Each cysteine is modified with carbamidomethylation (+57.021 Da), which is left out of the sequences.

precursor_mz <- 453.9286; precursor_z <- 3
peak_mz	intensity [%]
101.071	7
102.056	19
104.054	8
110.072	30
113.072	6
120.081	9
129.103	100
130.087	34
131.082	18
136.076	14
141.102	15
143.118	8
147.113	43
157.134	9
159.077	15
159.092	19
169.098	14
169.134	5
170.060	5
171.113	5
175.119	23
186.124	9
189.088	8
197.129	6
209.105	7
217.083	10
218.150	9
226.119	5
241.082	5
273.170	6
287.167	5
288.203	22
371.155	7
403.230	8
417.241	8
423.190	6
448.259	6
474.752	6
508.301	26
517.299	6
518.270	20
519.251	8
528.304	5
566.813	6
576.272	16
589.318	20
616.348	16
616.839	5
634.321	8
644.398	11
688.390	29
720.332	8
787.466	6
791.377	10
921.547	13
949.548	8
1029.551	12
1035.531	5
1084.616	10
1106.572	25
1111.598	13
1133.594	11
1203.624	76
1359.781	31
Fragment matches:
147.11 y(1)+ +K
218.15 y(2)+ +A
589.32 y(5)+ +EEI
688.39 y(6)+ +V
787.47 y(7)+ +V
566.81 y(10)++ +HAH
616.35 y(11)++ +V
287.17 b(5)++
1029.55 b(9)+
129.10 y(1)-H2O+
130.09 y(1)-NH3+
448.26 precursor-NH3+++
1359.78 precursor+
102.06 imm. E
110.07 imm. H
ID: KVHAHVVEEIAK
Conf.: 99%
Next best: n/a
Modifications: none
Elemental formula: C61H102N18O17
Mass error: -2.2 ppm
Organism: Trypanosoma brucei
Order not shown by the fragments: H3-H5

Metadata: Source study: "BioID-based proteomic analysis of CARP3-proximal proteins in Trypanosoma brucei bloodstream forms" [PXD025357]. The sample is from Trypanosoma brucei. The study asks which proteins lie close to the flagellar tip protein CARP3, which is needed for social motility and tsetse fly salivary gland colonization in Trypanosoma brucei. The sample: material: cells; time: bloodstream form. Digestion enzyme: trypsin. Instrument of acquisition: Q Exactive. The peak lists were processed by MaxQuant, which moves fragments of known charge to their 1+ m/z.